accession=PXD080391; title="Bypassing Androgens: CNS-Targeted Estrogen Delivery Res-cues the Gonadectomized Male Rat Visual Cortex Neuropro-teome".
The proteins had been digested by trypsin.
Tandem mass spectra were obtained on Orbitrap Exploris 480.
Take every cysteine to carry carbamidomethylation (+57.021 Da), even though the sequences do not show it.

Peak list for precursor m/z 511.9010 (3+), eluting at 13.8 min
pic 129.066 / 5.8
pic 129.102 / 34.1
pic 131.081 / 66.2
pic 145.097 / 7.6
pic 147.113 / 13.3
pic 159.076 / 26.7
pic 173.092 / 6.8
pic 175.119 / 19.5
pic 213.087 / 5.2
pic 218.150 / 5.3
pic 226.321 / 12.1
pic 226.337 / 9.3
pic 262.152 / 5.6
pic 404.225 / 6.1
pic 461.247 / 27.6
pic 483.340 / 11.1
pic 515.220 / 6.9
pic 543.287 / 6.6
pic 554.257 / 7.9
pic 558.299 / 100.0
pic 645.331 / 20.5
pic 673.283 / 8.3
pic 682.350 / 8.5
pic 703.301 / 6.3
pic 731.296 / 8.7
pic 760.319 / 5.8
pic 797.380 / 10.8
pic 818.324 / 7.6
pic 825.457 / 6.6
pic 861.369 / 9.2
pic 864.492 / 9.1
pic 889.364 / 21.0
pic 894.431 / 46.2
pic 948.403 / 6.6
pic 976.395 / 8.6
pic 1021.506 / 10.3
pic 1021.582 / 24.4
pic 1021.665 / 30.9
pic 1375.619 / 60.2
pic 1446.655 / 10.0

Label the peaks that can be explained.
y1+ +R 175.119, y3+ +TQ 404.225, y4+ +G 461.247, y5+ +P 558.299, y6+ +S 645.331, y13+ 1375.619, y14+ +A 1446.655, b2+ +SA 159.076, b7+ 673.283, b8+ +S 760.319, b9+ +E 889.364, b10+ +S 976.395, a2+ 131.081, a9+ 861.369, a10+ 948.403, int. AG 129.066

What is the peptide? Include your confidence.
SAGGREDSESPGTQR
Posterior probability: 99%
Competing matches: none close

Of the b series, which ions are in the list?
b2, b7, b8, b9 and b10.

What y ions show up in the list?
y1, y3, y4, y5, y6, y13 and y14.